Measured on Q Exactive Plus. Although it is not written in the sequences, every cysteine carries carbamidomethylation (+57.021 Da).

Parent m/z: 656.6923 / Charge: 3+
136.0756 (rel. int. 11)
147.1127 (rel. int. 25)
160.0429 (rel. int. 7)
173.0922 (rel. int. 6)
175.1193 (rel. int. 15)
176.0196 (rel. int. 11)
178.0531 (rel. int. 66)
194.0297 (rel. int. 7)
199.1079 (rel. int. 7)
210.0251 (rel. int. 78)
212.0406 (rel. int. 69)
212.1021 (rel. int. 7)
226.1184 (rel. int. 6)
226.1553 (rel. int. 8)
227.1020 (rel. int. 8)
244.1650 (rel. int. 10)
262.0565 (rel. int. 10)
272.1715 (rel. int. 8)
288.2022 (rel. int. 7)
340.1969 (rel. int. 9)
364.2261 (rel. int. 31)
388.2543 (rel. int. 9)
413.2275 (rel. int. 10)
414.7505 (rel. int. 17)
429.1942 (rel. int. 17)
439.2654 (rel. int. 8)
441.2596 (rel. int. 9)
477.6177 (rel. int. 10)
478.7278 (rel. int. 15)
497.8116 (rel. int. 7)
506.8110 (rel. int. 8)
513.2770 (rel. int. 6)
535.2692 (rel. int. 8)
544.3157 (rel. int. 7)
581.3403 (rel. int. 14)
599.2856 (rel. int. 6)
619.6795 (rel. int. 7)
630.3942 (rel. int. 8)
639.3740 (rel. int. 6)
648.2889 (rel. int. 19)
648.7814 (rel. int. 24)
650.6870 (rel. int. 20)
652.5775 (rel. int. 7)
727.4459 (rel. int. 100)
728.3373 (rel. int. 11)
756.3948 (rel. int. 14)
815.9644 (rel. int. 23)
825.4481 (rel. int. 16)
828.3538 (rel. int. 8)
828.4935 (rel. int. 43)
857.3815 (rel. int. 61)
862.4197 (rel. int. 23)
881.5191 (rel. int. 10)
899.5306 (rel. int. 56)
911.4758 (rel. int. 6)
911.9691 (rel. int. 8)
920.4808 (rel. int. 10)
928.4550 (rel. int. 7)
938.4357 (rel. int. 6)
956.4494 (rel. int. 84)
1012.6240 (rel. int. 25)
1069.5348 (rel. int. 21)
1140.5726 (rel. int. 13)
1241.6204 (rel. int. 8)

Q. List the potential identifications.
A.
1) KPNVCEEVLATPNKAGLK: almost certain

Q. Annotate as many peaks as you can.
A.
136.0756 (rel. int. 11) ?
147.1127 (rel. int. 25) y1
160.0429 (rel. int. 7) ?
173.0922 (rel. int. 6) int AT
175.1193 (rel. int. 15) ?
176.0196 (rel. int. 11) ?
178.0531 (rel. int. 66) ?
194.0297 (rel. int. 7) ?
199.1079 (rel. int. 7) int TP
210.0251 (rel. int. 78) ?
212.0406 (rel. int. 69) ?
212.1021 (rel. int. 7) int PN
226.1184 (rel. int. 6) ?
226.1553 (rel. int. 8) b2
227.1020 (rel. int. 8) ?
244.1650 (rel. int. 10) ?
262.0565 (rel. int. 10) ?
272.1715 (rel. int. 8) ?
288.2022 (rel. int. 7) ?
340.1969 (rel. int. 9) b3
364.2261 (rel. int. 31) y7^2
388.2543 (rel. int. 9) y4
413.2275 (rel. int. 10) ?
414.7505 (rel. int. 17) y8^2
429.1942 (rel. int. 17) b7^2
439.2654 (rel. int. 8) b4
441.2596 (rel. int. 9) y9-H2O^2
477.6177 (rel. int. 10) ?
478.7278 (rel. int. 15) b8^2
497.8116 (rel. int. 7) ?
506.8110 (rel. int. 8) y10^2
513.2770 (rel. int. 6) ?
535.2692 (rel. int. 8) b9^2
544.3157 (rel. int. 7) ?
581.3403 (rel. int. 14) int PNKAGL
599.2856 (rel. int. 6) ?
619.6795 (rel. int. 7) ?
630.3942 (rel. int. 8) y6
639.3740 (rel. int. 6) ?
648.2889 (rel. int. 19) ?
648.7814 (rel. int. 24) ?
650.6870 (rel. int. 20) precursor-H2O^3
652.5775 (rel. int. 7) ?
727.4459 (rel. int. 100) y7
728.3373 (rel. int. 11) b6
756.3948 (rel. int. 14) y14-H2O^2
815.9644 (rel. int. 23) ?
825.4481 (rel. int. 16) ?
828.3538 (rel. int. 8) ?
828.4935 (rel. int. 43) y8
857.3815 (rel. int. 61) b7
862.4197 (rel. int. 23) ?
881.5191 (rel. int. 10) y9-H2O
899.5306 (rel. int. 56) y9
911.4758 (rel. int. 6) b17^2
911.9691 (rel. int. 8) y17-NH3^2
920.4808 (rel. int. 10) y17^2
928.4550 (rel. int. 7) a8
938.4357 (rel. int. 6) b8-H2O
956.4494 (rel. int. 84) b8
1012.6240 (rel. int. 25) y10
1069.5348 (rel. int. 21) b9
1140.5726 (rel. int. 13) b10
1241.6204 (rel. int. 8) b11

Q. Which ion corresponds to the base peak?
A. The ion y7 gives the peak at m/z 727.4459; it corresponds to the last 7 residues (PNKAGLK), charge 1+.

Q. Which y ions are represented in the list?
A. y1, y4, y6, y7, y8, y9, y10 and y17.

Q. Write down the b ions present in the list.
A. b2, b3, b4, b6, b7, b8, b9, b10, b11 and b17.

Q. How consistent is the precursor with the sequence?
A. The calculated m/z is 656.6909, so the error is +2.1 ppm.